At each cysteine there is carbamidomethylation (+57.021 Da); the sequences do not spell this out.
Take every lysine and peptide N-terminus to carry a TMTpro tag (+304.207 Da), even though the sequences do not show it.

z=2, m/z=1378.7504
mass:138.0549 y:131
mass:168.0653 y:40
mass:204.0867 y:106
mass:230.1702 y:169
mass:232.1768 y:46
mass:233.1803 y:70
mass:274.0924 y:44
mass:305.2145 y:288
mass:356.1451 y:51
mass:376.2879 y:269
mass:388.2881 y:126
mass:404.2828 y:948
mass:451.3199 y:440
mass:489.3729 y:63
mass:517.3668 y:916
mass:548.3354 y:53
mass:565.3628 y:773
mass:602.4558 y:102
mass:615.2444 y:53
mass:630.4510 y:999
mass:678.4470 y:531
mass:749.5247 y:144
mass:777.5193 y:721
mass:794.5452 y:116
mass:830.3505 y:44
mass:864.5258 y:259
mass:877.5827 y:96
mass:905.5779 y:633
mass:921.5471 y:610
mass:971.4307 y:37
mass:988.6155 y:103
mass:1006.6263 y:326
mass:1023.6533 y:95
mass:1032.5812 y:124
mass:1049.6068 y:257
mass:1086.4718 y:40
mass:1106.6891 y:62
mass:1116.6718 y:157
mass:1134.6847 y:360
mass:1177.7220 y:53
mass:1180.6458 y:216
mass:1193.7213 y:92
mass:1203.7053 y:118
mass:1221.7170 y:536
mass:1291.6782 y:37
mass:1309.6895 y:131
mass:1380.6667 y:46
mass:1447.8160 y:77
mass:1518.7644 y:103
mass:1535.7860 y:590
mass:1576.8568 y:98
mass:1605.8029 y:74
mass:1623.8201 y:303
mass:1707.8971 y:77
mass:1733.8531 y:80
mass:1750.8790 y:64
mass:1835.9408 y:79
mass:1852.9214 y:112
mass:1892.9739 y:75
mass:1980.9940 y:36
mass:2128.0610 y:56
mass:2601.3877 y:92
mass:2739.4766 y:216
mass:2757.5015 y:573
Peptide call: VLLFQTQSPEEMQGWINK
Conf.: 99%
Other possibilities: none close
Modified residues: only the fixed ones
Error: -0.1 ppm
Explained intensity: 82%
Organism: Rattus norvegicus
Precursor neutral mass: 2755.486 Da
What each peak is:
- 451.32: y1
- 565.36: y2
- 678.45: y3
- 864.53: y4
- 921.55: y5
- 1049.61: y6
- 1180.65: y7
- 1309.69: y8
- 1535.79: y10
- 1750.88: y12
- 404.28: b1
- 517.37: b2
- 630.45: b3
- 777.52: b4
- 905.58: b5
- 1006.63: b6
- 1134.68: b7
- 1221.72: b8
- 1447.82: b10
- 1576.86: b11
- 1707.90: b12
- 1835.94: b13
- 1892.97: b14
- 548.34: y2-NH3
- 1032.58: y6-NH3
- 1291.68: y8-H2O
- 1518.76: y10-NH3
- 1605.80: y11-NH3
- 1733.85: y12-NH3
- 988.62: b6-H2O
- 1116.67: b7-H2O
- 1203.71: b8-H2O
- 376.29: a1
- 489.37: a2
- 602.46: a3
- 749.52: a4
- 877.58: a5
- 1106.69: a7
- 1193.72: a8
- 356.15: PEE internal
- 615.24: PEEMQ internal
- 305.21: intact tag

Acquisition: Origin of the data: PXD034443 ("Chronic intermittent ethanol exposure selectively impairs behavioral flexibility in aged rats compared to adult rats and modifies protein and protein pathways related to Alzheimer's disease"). In terms of species, the sample is from Rattus norvegicus. Experimental condition: material: hippocampus; time: young adult (8 weeks old at start); tmt mix: ethanol gavage and water gavage rats; fraction: 15. The digestion used trypsin. Instrument = Q Exactive HF.